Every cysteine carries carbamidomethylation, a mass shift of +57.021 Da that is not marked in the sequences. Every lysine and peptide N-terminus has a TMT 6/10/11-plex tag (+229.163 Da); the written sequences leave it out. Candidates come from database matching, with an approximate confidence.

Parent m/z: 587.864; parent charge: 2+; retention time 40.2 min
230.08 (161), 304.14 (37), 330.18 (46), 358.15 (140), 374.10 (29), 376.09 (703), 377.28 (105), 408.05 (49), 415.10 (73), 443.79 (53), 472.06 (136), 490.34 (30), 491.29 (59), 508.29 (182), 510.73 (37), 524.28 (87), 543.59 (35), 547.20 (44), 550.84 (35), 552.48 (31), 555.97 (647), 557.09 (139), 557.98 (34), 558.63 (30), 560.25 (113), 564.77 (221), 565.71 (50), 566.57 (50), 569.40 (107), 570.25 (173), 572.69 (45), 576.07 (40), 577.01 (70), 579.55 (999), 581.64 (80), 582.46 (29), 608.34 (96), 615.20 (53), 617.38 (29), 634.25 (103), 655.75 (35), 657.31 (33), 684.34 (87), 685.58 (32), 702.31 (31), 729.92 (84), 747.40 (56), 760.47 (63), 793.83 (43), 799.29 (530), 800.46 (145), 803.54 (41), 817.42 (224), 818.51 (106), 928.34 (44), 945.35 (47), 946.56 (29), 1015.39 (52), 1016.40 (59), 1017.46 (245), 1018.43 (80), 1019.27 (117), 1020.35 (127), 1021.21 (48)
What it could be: {"QGGIVDK": "80%"}
Identified fragments: y1 at 376.09, y2 at 491.29, y5 at 760.47, y6 at 817.42, b1 at 358.15, b2 at 415.10, b3 at 472.06, b5 at 684.34, b6 at 799.29, a1 at 330.18, parent-NH3++ at 579.55, y1 isotope at 377.28, b6 isotope at 800.46, y6 isotope at 818.51

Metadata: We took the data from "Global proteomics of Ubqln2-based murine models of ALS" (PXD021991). Species listed for the study: Homo sapiens and Mus musculus. Sample conditions: material: hippocampus; tmt channels: Ubqln2 knockout and wild type littermates mixed; method: TMT10-plex SPS-MS3, Orbitrap Fusion; fraction: 5. The protease used was trypsin. Frag. method: CID. Expect fragment mass errors of up to 0.5 m/z.